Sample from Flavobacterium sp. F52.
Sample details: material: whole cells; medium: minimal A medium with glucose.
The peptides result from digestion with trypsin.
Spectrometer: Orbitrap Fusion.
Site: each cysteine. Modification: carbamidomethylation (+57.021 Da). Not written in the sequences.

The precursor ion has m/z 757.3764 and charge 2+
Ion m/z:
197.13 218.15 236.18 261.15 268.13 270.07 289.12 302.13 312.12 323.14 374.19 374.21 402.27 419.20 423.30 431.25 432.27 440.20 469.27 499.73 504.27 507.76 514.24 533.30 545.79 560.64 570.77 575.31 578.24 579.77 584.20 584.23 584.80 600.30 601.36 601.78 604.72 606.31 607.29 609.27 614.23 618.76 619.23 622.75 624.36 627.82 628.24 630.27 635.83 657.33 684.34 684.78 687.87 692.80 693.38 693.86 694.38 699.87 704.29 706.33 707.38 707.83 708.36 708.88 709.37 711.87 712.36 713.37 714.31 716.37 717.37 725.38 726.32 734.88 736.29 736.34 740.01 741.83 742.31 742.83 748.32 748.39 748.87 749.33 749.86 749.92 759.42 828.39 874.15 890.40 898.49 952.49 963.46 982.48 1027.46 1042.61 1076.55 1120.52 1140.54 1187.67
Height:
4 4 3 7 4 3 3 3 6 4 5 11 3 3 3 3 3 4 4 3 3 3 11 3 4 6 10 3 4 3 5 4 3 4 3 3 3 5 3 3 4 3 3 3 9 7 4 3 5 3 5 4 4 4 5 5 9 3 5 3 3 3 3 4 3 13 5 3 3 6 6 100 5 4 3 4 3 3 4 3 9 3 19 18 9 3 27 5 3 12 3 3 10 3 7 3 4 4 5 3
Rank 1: M(ox)LILHENDLM(ox)PR
Confidence in the match: 90%
Formula: C64H108N18O20S2
Theoretical neutral mass: 1512.7429 Da
Measured neutral mass: 1512.738 Da
Order not shown by the fragments: M1-I3, E6-D8, M10-R12
Ion assignments: 419.20 y3, 890.40 y7, 1027.46 y8, 514.24 y8(2+), 1140.54 y9, 570.77 y9(2+), 374.21 b3, 624.36 b5, 982.48 b8, 963.46 y8-64, 1076.55 y9-64, 197.13 b2-64, 423.30 b4-64, 469.27 b4-18, 725.38 precursor-64(2+), 748.87 precursor-17(2+)